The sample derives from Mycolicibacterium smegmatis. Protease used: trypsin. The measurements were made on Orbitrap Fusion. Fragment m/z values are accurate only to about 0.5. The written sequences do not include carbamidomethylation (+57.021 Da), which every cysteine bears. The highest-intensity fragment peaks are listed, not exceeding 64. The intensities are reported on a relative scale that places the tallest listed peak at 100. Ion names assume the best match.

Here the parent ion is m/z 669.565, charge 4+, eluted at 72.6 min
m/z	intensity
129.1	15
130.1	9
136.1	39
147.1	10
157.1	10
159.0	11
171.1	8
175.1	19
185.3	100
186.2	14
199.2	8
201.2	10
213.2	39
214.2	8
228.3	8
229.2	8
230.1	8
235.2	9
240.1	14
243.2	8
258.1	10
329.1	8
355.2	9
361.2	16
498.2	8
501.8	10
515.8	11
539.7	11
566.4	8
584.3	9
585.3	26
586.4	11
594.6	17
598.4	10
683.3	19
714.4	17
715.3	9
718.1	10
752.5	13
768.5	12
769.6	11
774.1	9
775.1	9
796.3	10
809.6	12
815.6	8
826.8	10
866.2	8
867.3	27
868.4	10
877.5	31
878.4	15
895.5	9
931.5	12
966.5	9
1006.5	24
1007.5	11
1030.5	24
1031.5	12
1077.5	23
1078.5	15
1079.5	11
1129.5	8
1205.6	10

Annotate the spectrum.
y1 175.1 | y2 361.2 | y3 498.2 | y4 585.3 | y5 714.4 | y6 877.5 | y7 1006.5 | y8 1077.5 | y9 1205.6 | y16+++ 683.3 | b2 213.2 | b8 895.5 | y1-H2O 157.1 | a2 185.3 | immonium Y 136.1 | immonium W 159.0 | y4 M+1 586.4 | y5 M+1 715.3 | y6 M+1 878.4 | y7 M+1 1007.5 | y8 M+1 1078.5

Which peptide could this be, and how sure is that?
- LVVSDDHEIAYVEQAEYESHWR - 99%

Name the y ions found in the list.
y1, y2, y3, y4, y5, y6, y7, y8, y9 and y16.

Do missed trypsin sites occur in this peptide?
No missed sites.

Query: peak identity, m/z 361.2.
m/z 361.2 is identified as y2, representing the last 2 residues (WR), charge 1+.

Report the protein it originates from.
DUF4194 domain-containing protein (MSMEG_0369, A0QPE4), residues 83 to 104.